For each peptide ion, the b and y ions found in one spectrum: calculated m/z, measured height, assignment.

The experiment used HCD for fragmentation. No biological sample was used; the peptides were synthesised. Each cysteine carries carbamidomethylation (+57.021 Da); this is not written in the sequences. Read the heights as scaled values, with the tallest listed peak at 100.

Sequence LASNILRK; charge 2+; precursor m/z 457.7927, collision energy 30
Peak: 147.113 / 13 "y1+", Peak: 185.128 / 36 "b2+", Peak: 272.160 / 2 "b3+", Peak: 303.214 / 2 "y2+", Peak: 322.216 / 2 "y5++", Peak: 365.732 / 41 "y6++",
Peak: 386.203 / 8 "b4+", Peak: 401.251 / 31 "y7++", Peak: 416.298 / 17 "y3+", Peak: 529.382 / 13 "y4+", Peak: 643.425 / 18 "y5+", Peak: 730.457 / 100 "y6+",
Peak: 768.473 / 2 "b7+", Peak: 801.494 / 37 "y7+"

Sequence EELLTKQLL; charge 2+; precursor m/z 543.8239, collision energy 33
Peak: 132.102 / 61 "y1+", Peak: 245.186 / 38 "y2+", Peak: 259.092 / 97 "b2+", Peak: 372.177 / 26 "b3+", Peak: 373.245 / 17 "y3+", Peak: 485.261 / 6 "b4+",
Peak: 501.340 / 41 "y4+", Peak: 586.308 / 3 "b5+", Peak: 602.387 / 100 "y5+", Peak: 714.403 / 7 "b6+", Peak: 715.471 / 57 "y6+", Peak: 828.555 / 33 "y7+",
Peak: 842.462 / 27 "b7+", Peak: 955.546 / 8 "b8+"

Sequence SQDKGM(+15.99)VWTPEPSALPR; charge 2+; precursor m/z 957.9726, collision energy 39
Peak: 175.119 / 18 "y1+", Peak: 216.098 / 28 "b2+", Peak: 272.172 / 33 "y2+", Peak: 331.125 / 15 "b3+", Peak: 385.256 / 8 "y3+", Peak: 456.293 / 7 "y4+",
Peak: 459.220 / 3 "b4+", Peak: 516.241 / 15 "b5+", Peak: 543.325 / 3 "y5+", Peak: 640.378 / 100 "y6+", Peak: 663.277 / 9 "b6+", Peak: 866.473 / 91 "y8+",
Peak: 967.521 / 36 "y9+", Peak: 1153.600 / 52 "y10+", Peak: 1252.668 / 23 "y11+"

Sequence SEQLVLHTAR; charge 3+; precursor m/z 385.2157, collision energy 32
Peak: 175.119 / 28 "y1+", Peak: 217.082 / 33 "b2+", Peak: 242.635 / 64 "y4++", Peak: 246.156 / 14 "y2+", Peak: 299.177 / 42 "y5++", Peak: 345.140 / 7 "b3+",
Peak: 347.204 / 71 "y3+", Peak: 348.711 / 21 "y6++", Peak: 405.253 / 10 "y7++", Peak: 458.225 / 1 "b4+", Peak: 469.283 / 2 "y8++", Peak: 484.263 / 100 "y4+",
Peak: 597.347 / 88 "y5+", Peak: 696.415 / 52 "y6+", Peak: 809.499 / 11 "y7+"

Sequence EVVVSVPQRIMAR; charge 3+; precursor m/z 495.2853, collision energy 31
Peak: 175.119 / 4 "y1+", Peak: 229.118 / 11 "b2+", Peak: 328.187 / 2 "b3+", Peak: 436.250 / 24 "y7++", Peak: 485.784 / 13 "y8++", Peak: 529.300 / 100 "y9++",
Peak: 578.835 / 79 "y10++", Peak: 628.369 / 73 "y11++", Peak: 871.493 / 3 "y7+"

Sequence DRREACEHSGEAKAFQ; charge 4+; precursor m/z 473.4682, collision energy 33
Peak: 147.076 / 100 "y1+", Peak: 214.622 / 5 "b3++", Peak: 279.143 / 7 "b4++", Peak: 294.145 / 23 "y2+", Peak: 314.662 / 3 "b5++", Peak: 352.154 / 51 "b8+++",
Peak: 365.182 / 3 "y3+", Peak: 381.165 / 26 "b9+++", Peak: 394.677 / 11 "b6++", Peak: 400.172 / 20 "b10+++", Peak: 419.209 / 3 "y8++", Peak: 443.186 / 43 "b11+++",
Peak: 459.198 / 90 "b7++", Peak: 466.865 / 30 "b12+++", Peak: 493.277 / 10 "y4+", Peak: 509.564 / 16 "b13+++", Peak: 527.728 / 84 "b8++", Peak: 533.243 / 54 "b14+++",
Peak: 540.579 / 5 "y14+++", Peak: 564.314 / 21 "y5+", Peak: 571.244 / 5 "b9++", Peak: 582.266 / 13 "b15+++", Peak: 599.755 / 8 "b10++", Peak: 664.276 / 51 "b11++",
Peak: 693.357 / 8 "y6+", Peak: 699.794 / 51 "b12++", Peak: 750.378 / 13 "y7+", Peak: 763.842 / 13 "b13++", Peak: 799.360 / 3 "b14++", Peak: 837.410 / 7 "y8+",
Peak: 917.389 / 2 "b7+"

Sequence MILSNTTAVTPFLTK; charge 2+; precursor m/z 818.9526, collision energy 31
Peak: 147.113 / 11 "y1+", Peak: 245.132 / 100 "b2+", Peak: 248.160 / 14 "y2+", Peak: 358.216 / 20 "b3+", Peak: 361.245 / 13 "y3+", Peak: 445.248 / 6 "b4+",
Peak: 508.313 / 7 "y4+", Peak: 605.366 / 82 "y5+", Peak: 660.339 / 5 "b6+", Peak: 706.413 / 48 "y6+", Peak: 805.482 / 28 "y7+", Peak: 876.519 / 35 "y8+",
Peak: 977.567 / 48 "y9+", Peak: 1078.614 / 22 "y10+", Peak: 1192.657 / 23 "y11+", Peak: 1279.689 / 43 "y12+", Peak: 1392.773 / 20 "y13+"

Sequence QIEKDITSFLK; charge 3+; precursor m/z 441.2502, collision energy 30
Peak: 147.113 / 44 "y1+", Peak: 242.150 / 3 "b2+", Peak: 247.652 / 2 "y4++", Peak: 260.197 / 38 "y2+", Peak: 298.176 / 5 "y5++", Peak: 407.265 / 22 "y3+",
Peak: 476.279 / 11 "y8++", Peak: 494.297 / 75 "y4+", Peak: 540.800 / 5 "y9++", Peak: 588.319 / 1 "b10++", Peak: 595.345 / 100 "y5+", Peak: 614.314 / 8 "b5+",
Peak: 708.429 / 14 "y6+", Peak: 823.456 / 20 "y7+", Peak: 951.551 / 3 "y8+"

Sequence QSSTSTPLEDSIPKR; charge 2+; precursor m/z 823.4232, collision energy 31
Peak: 175.119 / 10 "y1+", Peak: 216.098 / 12 "b2+", Peak: 303.130 / 4 "b3+", Peak: 400.267 / 38 "y3+", Peak: 404.178 / 4 "b4+", Peak: 491.210 / 1 "b5+",
Peak: 513.351 / 3 "y4+", Peak: 527.798 / 14 "y9++", Peak: 578.322 / 5 "y10++", Peak: 592.257 / 2 "b6+", Peak: 600.383 / 21 "y5+", Peak: 621.838 / 1 "y11++",
Peak: 715.410 / 12 "y6+", Peak: 715.878 / 4 "y13++", Peak: 759.394 / 4 "y14++", Peak: 802.394 / 3 "b8+", Peak: 844.452 / 11 "y7+", Peak: 957.536 / 5 "y8+",
Peak: 1054.589 / 100 "y9+", Peak: 1155.637 / 17 "y10+", Peak: 1242.669 / 19 "y11+", Peak: 1343.717 / 7 "y12+", Peak: 1430.749 / 10 "y13+", Peak: 1517.781 / 2 "y14+"

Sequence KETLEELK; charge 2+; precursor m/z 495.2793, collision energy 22
Peak: 147.113 / 51 "y1+", Peak: 258.145 / 8 "b2+", Peak: 260.197 / 39 "y2+", Peak: 359.193 / 4 "b3+", Peak: 389.239 / 17 "y3+", Peak: 472.277 / 5 "b4+",
Peak: 518.282 / 10 "y4+", Peak: 601.319 / 12 "b5+", Peak: 631.366 / 8 "y5+", Peak: 730.362 / 34 "b6+", Peak: 732.414 / 58 "y6+", Peak: 843.446 / 47 "b7+",
Peak: 861.456 / 100 "y7+"

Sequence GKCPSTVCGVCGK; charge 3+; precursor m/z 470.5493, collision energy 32
Peak: 147.113 / 4 "y1+", Peak: 186.124 / 10 "b2+", Peak: 204.134 / 11 "y2+", Peak: 340.646 / 17 "y6++", Peak: 346.154 / 18 "b3+", Peak: 364.165 / 56 "y3+",
Peak: 365.681 / 2 "b7++", Peak: 390.181 / 3 "y7++", Peak: 443.207 / 3 "b4+", Peak: 463.233 / 12 "y4+", Peak: 520.255 / 57 "y5+", Peak: 530.239 / 3 "b5+",
Peak: 631.287 / 22 "b6+", Peak: 680.285 / 100 "y6+", Peak: 730.355 / 7 "b7+", Peak: 779.354 / 10 "y7+", Peak: 880.402 / 2 "y8+", Peak: 967.434 / 2 "y9+"

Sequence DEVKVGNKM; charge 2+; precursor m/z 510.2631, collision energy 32
Peak: 150.058 / 18 "y1+", Peak: 245.077 / 100 "b2+", Peak: 278.153 / 20 "y2+", Peak: 338.694 / 6 "y6++", Peak: 344.145 / 13 "b3+", Peak: 388.228 / 15 "y7++",
Peak: 449.218 / 33 "y4+", Peak: 472.240 / 6 "b4+", Peak: 548.286 / 40 "y5+", Peak: 571.309 / 19 "b5+", Peak: 628.330 / 5 "b6+", Peak: 676.381 / 53 "y6+",
Peak: 742.373 / 11 "b7+", Peak: 775.449 / 28 "y7+"